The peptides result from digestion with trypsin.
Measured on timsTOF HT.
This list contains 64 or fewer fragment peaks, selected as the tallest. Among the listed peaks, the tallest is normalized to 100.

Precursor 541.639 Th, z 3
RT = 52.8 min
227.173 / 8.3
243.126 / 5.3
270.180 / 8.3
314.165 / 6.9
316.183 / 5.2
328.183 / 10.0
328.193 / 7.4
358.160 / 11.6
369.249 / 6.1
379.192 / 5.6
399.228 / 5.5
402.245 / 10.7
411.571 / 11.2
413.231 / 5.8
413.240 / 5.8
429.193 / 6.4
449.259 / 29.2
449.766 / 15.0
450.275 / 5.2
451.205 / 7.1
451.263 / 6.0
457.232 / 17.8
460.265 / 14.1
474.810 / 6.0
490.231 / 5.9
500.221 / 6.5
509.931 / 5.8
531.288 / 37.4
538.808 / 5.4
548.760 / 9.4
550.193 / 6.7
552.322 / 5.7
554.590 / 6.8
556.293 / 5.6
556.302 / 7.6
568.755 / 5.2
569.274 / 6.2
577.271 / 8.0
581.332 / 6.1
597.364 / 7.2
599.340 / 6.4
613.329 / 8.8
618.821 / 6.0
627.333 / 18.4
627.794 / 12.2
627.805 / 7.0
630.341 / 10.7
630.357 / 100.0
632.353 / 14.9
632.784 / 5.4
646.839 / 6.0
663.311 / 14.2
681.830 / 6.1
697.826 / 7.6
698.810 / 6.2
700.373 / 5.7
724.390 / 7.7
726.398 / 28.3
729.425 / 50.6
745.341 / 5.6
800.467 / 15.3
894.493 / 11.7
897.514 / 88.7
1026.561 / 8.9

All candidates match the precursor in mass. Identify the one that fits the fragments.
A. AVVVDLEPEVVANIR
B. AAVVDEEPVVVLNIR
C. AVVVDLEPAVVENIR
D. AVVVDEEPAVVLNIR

(C)
A count of matched b and y ions gives 9 for A, 1 for B, 13 for C and 4 for D.

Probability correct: 0.99
Peaks accounted for:
270.18	b3
358.16	internal DLE
369.25	b4
402.25	y3
413.24	internal VVVD
449.26	y8^2+
457.23	internal VDLE
531.29	y4
597.36	b6
613.33	y5-NH3
630.36	y5
726.40	b7
729.43	y6
800.47	y7
894.49	b9
897.51	y8
1026.56	y9